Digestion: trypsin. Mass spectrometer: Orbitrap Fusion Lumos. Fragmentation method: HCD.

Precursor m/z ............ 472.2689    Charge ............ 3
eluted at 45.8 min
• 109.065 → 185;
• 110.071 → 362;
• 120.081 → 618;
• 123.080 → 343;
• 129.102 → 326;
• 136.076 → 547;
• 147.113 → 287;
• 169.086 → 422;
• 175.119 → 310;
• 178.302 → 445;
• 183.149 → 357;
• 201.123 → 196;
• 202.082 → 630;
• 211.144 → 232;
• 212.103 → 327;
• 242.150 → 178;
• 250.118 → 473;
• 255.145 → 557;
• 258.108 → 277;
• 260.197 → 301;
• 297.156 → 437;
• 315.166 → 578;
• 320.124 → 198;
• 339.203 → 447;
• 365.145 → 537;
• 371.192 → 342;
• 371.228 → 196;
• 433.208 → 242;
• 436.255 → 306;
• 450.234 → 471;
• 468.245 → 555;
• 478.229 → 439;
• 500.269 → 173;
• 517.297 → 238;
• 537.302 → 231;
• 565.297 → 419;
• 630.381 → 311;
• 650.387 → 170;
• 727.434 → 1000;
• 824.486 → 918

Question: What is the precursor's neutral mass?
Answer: Neutral mass = 3 × (m/z − 1.00728) = 1413.785 Da.

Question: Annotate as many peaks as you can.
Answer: 147.113 [y1+] | 260.197 [y2+] | 517.297 [y4+] | 630.381 [y5+] | 727.434 [y6+] | 824.486 [y7+] | 201.123 [b2+] | 315.166 [b3+] | 478.229 [b4+] | 129.102 [y1-H2O+] | 371.228 [y3-H2O+] | 500.269 [y4-NH3+] | 297.156 [b3-H2O+] | 450.234 [a4+] | 339.203 [internal PLQ] | 365.145 [internal SNY] | 371.192 [internal LQE] | 436.255 [internal PPLQ] | 468.245 [internal PLQE] | 565.297 [internal PPLQE] | 136.076 [Imm-Y]

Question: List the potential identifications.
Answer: ISNYLPPLQELK 0.99

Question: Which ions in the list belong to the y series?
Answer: y1, y2, y4, y5, y6 and y7.

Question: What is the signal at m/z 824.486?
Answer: The ion y7+ accounts for m/z 824.486: the last 7 residues (PPLQELK), charge 1+.

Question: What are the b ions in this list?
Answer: b2, b3 and b4.